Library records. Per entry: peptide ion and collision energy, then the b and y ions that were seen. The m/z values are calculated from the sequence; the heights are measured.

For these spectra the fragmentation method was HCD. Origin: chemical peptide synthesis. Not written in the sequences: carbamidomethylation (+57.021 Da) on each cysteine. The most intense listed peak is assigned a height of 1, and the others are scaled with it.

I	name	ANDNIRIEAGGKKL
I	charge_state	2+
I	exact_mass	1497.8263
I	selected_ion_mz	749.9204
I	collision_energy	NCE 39
132.102 / 0.020 [y1]
186.087 / 0.220 [b2]
260.197 / 0.810 [y2]
301.114 / 0.140 [b3]
388.292 / 0.060 [y3]
415.157 / 0.180 [b4]
528.241 / 0.130 [b5]
573.372 / 0.030 [y6]
620.326 / 0.040 [b12++]
684.342 / 0.350 [b6]
797.426 / 0.050 [b7]
926.469 / 0.470 [b8]
971.600 / 0.030 [y9]
997.506 / 0.180 [b9]
1054.528 / 0.470 [b10]
1111.549 / 0.580 [b11]
1239.644 / 1.000 [b12]
1313.754 / 0.060 [y12]

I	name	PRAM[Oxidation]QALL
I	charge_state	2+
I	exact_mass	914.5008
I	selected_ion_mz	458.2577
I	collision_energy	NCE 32
132.102 / 0.250 [y1]
236.620 / 0.050 [b4++]
245.186 / 0.180 [y2]
254.161 / 0.050 [b2]
300.650 / 0.840 [b5++]
325.198 / 0.020 [b3]
336.168 / 0.310 [b6++]
392.710 / 0.020 [b7++]
472.234 / 0.180 [b4]
600.292 / 0.590 [b5]
671.329 / 1.000 [b6]
784.413 / 0.300 [b7]

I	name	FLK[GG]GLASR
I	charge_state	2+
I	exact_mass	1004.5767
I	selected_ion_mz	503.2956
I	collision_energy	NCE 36
175.119 / 0.090 [y1]
261.160 / 0.050 [b2]
262.151 / 0.050 [y2]
333.188 / 0.100 [y3]
373.219 / 0.070 [y6++]
429.761 / 0.050 [y7++]
446.272 / 0.130 [y4]
503.298 / 1.000 [b3]
745.432 / 0.690 [y6]
858.516 / 0.140 [y7]

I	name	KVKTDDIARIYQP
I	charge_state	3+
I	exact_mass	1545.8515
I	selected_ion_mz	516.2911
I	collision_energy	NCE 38
116.071 / 1.000 [y1]
228.171 / 0.110 [b2]
344.187 / 0.050 [b6++]
356.266 / 0.050 [b3]
514.298 / 0.240 [b9++]
570.840 / 0.100 [b10++]
572.340 / 0.020 [b5]
652.372 / 0.160 [b11++]
660.351 / 0.020 [y11++]
687.367 / 0.070 [b6]
716.401 / 0.040 [b12++]
747.415 / 0.050 [y6]
1303.737 / 0.020 [b11]

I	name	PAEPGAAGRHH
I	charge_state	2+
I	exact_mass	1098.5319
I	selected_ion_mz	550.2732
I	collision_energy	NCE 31
156.077 / 0.160 [y1]
169.097 / 0.380 [b2]
293.136 / 0.020 [y2]
298.140 / 0.660 [b3]
353.181 / 0.020 [y7++]
395.193 / 0.030 [b4]
401.707 / 0.510 [y8++]
466.228 / 0.130 [y9++]
472.738 / 0.010 [b10++]
501.747 / 0.060 [y10++]
506.258 / 0.070 [y4]
523.251 / 0.020 [b6]
577.295 / 0.090 [y5]
648.332 / 0.040 [y6]
705.354 / 0.090 [y7]
802.407 / 1.000 [y8]
807.411 / 0.030 [b9]
931.449 / 0.080 [y9]
944.470 / 0.080 [b10]
1002.486 / 0.050 [y10]

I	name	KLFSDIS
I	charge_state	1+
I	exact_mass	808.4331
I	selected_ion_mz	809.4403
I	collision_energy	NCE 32
219.134 / 0.060 [y2]
242.186 / 0.160 [b2]
334.161 / 0.030 [y3]
389.255 / 0.540 [b3]
421.193 / 0.040 [y4]
476.287 / 0.190 [b4]
568.261 / 0.130 [y5]
591.314 / 1.000 [b5]
681.345 / 0.040 [y6]
704.398 / 0.860 [b6]

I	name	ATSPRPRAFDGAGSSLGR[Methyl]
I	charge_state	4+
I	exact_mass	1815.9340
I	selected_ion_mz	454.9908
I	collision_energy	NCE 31
173.092 / 0.060 [b2]
180.124 / 0.030 [y3++]
189.135 / 0.110 [y1]
223.640 / 0.040 [y4++]
246.156 / 0.720 [y2]
359.240 / 0.450 [y3]
383.720 / 0.030 [b7++]
446.272 / 0.380 [y4]
487.595 / 0.020 [y14+++]
513.278 / 0.030 [b5]
519.946 / 0.010 [y15+++]
533.304 / 0.110 [y5]
548.957 / 0.080 [y16+++]
550.286 / 0.500 [b10++]
578.797 / 1.000 [b11++]
582.640 / 0.030 [y17+++]
590.326 / 0.140 [y6]
614.315 / 0.380 [b12++]
642.826 / 0.610 [b13++]
686.342 / 0.130 [b14++]
729.858 / 0.100 [b15++]

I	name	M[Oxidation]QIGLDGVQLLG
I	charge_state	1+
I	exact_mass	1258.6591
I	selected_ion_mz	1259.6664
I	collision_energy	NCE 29
276.101 / 0.930 [b2]
389.185 / 0.820 [b3]
446.207 / 0.220 [b4]
559.291 / 0.430 [b5]
674.318 / 0.560 [b6]
731.339 / 0.350 [b7]
830.408 / 1.000 [b8]
958.466 / 0.800 [b9]
1071.550 / 0.750 [b10]
1184.634 / 0.450 [b11]

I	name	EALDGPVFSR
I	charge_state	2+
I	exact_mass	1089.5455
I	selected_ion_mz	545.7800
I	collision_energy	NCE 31
175.119 / 0.060 [y1]
201.087 / 0.330 [b2]
262.151 / 0.170 [y2]
303.174 / 0.110 [y5++]
314.171 / 0.030 [b3]
331.685 / 0.040 [y6++]
409.219 / 0.370 [y3]
429.198 / 0.010 [b4]
445.740 / 0.020 [y8++]
508.288 / 0.080 [y4]
605.341 / 0.430 [y5]
662.362 / 1.000 [y6]
777.389 / 0.790 [y7]
890.473 / 0.240 [y8]
961.510 / 0.030 [y9]

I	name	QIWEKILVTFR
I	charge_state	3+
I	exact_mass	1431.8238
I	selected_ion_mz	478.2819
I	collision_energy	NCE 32
175.119 / 0.180 [y1]
212.121 / 0.020 [y3++]
242.150 / 0.060 [b2]
261.655 / 0.020 [y4++]
318.197 / 0.040 [y5++]
322.187 / 0.120 [y2]
423.235 / 0.760 [y3]
428.229 / 0.010 [b3]
438.787 / 0.100 [y7++]
503.308 / 0.040 [y8++]
522.303 / 1.000 [y4]
596.348 / 0.160 [y9++]
635.388 / 0.990 [y5]
652.890 / 0.020 [y10++]
685.367 / 0.020 [b5]
748.472 / 0.360 [y6]
798.451 / 0.020 [b6]
876.567 / 0.140 [y7]
1005.609 / 0.080 [y8]

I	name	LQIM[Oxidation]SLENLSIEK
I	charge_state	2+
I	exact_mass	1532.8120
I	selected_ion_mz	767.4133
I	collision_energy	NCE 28
147.113 / 0.060 [y1]
242.150 / 1.000 [b2]
276.155 / 0.120 [y2]
355.234 / 0.190 [b3]
389.239 / 0.060 [y3]
476.271 / 0.180 [y4]
502.269 / 0.090 [b4]
589.301 / 0.020 [b5]
589.356 / 0.040 [y5]
590.300 / 0.070 [y10++]
646.842 / 0.320 [y11++]
703.398 / 0.130 [y6]
710.871 / 0.050 [y12++]
831.428 / 0.020 [b7]
832.441 / 0.200 [y7]
945.525 / 0.110 [y8]
1032.557 / 0.390 [y9]
1058.555 / 0.030 [b9]
1145.587 / 0.010 [b10]
1179.593 / 0.320 [y10]
1292.677 / 0.410 [y11]

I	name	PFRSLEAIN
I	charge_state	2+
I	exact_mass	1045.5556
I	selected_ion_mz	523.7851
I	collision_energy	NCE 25
133.061 / 0.740 [y1]
246.145 / 0.160 [y2]
317.182 / 0.030 [y3]
365.698 / 0.050 [b6++]
401.216 / 0.600 [b7++]
401.725 / 0.220 [y7++]
446.225 / 0.010 [y4]
457.758 / 0.260 [b8++]
601.346 / 0.040 [b5]
730.388 / 0.150 [b6]
801.425 / 1.000 [b7]
802.442 / 0.370 [y7]
914.509 / 0.880 [b8]
949.510 / 0.020 [y8]